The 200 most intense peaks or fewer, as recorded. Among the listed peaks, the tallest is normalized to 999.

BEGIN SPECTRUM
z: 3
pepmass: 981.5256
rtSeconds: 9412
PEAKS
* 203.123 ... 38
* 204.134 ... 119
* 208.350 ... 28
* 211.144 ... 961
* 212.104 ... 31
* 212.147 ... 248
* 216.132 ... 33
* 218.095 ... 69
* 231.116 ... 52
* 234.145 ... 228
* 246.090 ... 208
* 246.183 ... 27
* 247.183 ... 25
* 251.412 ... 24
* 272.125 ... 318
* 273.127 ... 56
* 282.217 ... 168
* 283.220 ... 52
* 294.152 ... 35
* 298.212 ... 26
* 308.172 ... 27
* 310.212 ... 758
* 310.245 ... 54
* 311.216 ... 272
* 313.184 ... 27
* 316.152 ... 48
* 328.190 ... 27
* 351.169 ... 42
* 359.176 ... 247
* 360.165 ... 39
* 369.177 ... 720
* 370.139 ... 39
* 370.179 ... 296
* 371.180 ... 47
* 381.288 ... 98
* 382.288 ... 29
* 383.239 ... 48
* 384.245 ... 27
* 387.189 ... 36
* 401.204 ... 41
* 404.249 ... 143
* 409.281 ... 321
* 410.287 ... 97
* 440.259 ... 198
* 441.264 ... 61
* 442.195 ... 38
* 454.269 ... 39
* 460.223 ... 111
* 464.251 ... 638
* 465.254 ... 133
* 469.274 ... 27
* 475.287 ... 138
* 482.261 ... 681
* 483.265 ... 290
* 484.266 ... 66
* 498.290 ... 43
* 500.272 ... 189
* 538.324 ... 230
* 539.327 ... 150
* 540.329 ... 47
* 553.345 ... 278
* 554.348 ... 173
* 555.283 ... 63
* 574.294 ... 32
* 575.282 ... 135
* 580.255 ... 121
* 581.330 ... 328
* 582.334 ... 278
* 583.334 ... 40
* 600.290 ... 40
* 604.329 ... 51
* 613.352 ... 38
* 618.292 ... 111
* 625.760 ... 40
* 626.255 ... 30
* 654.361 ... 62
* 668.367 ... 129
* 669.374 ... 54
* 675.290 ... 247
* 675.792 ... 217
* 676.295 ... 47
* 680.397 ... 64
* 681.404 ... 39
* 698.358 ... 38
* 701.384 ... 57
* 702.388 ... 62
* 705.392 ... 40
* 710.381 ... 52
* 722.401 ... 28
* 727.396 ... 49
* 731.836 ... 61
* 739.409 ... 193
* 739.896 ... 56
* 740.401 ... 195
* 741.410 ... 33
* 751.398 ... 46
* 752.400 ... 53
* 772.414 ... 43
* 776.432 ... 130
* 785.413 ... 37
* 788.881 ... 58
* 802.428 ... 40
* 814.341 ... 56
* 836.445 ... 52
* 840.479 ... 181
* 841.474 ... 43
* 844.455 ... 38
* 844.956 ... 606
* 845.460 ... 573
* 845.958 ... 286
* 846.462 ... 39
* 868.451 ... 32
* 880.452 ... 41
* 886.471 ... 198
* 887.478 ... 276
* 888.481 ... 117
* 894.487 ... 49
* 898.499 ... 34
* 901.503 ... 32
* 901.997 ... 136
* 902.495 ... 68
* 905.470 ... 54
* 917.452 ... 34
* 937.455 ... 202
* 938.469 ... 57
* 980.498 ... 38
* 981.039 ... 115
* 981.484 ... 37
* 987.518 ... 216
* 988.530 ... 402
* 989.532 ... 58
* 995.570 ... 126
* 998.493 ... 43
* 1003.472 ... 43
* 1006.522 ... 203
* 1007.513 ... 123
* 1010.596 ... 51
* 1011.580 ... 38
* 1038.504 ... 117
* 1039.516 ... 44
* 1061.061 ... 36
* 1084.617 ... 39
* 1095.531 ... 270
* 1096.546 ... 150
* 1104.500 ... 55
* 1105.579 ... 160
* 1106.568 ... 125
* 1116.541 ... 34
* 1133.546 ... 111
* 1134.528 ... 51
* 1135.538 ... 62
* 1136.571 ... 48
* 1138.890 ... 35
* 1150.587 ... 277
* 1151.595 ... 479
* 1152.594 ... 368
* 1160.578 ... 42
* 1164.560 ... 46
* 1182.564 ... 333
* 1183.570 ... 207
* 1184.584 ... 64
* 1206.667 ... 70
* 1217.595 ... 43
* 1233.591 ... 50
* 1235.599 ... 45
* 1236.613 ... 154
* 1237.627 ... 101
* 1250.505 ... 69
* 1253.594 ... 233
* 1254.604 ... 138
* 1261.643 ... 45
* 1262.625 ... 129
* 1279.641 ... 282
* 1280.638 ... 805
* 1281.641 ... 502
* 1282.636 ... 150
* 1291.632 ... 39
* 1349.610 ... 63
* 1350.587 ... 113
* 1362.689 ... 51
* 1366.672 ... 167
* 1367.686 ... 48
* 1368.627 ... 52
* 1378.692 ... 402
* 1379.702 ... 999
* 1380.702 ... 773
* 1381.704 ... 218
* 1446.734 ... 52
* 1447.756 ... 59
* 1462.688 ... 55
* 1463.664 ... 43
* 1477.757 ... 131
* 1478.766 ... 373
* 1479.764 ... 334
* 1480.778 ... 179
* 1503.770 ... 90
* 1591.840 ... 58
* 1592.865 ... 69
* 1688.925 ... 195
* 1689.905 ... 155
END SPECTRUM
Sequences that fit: {"AITDVINIGIGGSDLGPLMVTEALQPYGK": "probable"}
Error: +2.7 ppm
Share of listed intensity explained: 23%
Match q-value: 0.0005
Protein: Glucose-6-phosphate isomerase (NEMVEDRAFT_v1g189712, A7SGU1)
Position in protein: 148-176
Fragment assignments: 204.134 -> y2 | 464.251 -> y4 | 705.392 -> y6 | 776.432 -> y7 | 905.470 -> y8 | 1006.522 -> y9 | 1105.579 -> y10 | 1236.613 -> y11 | 1503.770 -> y14 | 752.400 -> y14^2+ | 886.471 -> y26^3+ | 1379.702 -> y27^2+ | 401.204 -> b4 | 500.272 -> b5 | 613.352 -> b6 | 727.396 -> b7 | 840.479 -> b8 | 1010.596 -> b10 | 575.282 -> y5-NH3 | 887.478 -> y8-H2O | 482.261 -> b5-H2O | 710.381 -> b7-NH3 | 1478.766 -> b16-H2O | 1688.925 -> b18-H2O | 1689.905 -> b18-NH3 | 313.184 -> int. ALQ | 316.152 -> int. TDV | 465.254 -> y4 isotope | 483.265 -> b5-H2O isotope | 484.266 -> b5-H2O 2nd isotope | 888.481 -> y8-H2O isotope | 1237.627 -> y11 isotope | 1479.764 -> b16-H2O isotope | 1480.778 -> b16-H2O 2nd isotope

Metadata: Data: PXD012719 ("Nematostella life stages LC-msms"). The sample is from Nematostella vectensis. Proteolytic enzyme: trypsin. Instrument: Q Exactive (fragmentation by HCD).